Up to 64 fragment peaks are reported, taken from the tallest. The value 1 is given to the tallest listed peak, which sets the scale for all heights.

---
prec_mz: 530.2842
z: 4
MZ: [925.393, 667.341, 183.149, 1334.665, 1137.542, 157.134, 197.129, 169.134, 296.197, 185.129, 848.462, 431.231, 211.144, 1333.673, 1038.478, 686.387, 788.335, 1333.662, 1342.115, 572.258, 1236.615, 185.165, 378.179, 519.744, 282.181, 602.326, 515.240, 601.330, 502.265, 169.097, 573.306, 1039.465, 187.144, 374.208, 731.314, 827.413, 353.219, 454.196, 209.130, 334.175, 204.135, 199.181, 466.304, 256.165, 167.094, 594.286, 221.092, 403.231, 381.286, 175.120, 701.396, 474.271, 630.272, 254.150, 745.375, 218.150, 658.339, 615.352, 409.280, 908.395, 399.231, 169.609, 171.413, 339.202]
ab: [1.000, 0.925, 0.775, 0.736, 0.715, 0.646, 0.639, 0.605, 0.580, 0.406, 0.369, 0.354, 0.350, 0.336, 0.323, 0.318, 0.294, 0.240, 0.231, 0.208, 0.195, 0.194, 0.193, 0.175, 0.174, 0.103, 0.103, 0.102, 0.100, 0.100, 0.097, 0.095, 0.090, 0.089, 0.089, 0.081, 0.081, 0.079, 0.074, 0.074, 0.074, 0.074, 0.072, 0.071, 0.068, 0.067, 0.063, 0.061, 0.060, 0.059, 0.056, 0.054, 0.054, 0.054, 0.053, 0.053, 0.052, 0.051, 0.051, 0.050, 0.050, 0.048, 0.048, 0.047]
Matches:
  AIAPIYGVPVVLHTDH[Carbamidomethyl]C[Carbamidomethyl]AK (0.50)
  AIAPIYGVPVVLH[Carbamidomethyl]TDHC[Carbamidomethyl]AK (0.20)
Positional isomers that this scan does not fully resolve.
Observed mass: 2117.108 Da
What each peak is, taking the likeliest candidate:
| m/z | ion |
|---|---|
| 157.134 | a2 |
| 169.097 | AP internal |
| 169.134 | VP-CO internal |
| 183.149 | PI-CO internal |
| 185.129 | b2 |
| 197.129 | VP internal |
| 211.144 | PI internal |
| 218.150 | y2 |
| 221.092 | YG internal |
| 254.150 | GVP internal |
| 256.165 | b3 |
| 282.181 | IAP internal |
| 296.197 | VPV internal |
| 334.175 | IYG internal |
| 353.219 | b4 |
| 374.208 | PIY internal |
| 378.179 | y3 |
| 409.280 | PVVL internal |
| 431.231 | PIYG internal |
| 454.196 | y7-H2O^2 |
| 466.304 | b5 |
| 519.744 | y8^2 |
| 572.258 | y4 |
| 658.339 | y11-H2O^2 |
| 667.341 | y11^2 |
| 686.387 | b7 |
| 745.375 | y13^2 |
| 788.335 | y6 |
| 925.393 | y7 |
| 1038.478 | y8 |
| 1137.542 | y9 |
| 1236.615 | y10 |
| 1333.673 | y11 |

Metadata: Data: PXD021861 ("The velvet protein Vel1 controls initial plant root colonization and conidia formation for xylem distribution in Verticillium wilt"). The material is from Verticillium dahliae JR2. Recorded for this sample: strain: JR2; material: mycelium; medium: potato dextrose medium; time: 72 h growth; extract: GFP-Trap affinity pull-down. Proteolytic enzyme: trypsin. Instrument | Q Exactive HF. Where isotope peaks gave a fragment's charge, it was converted to its singly charged m/z.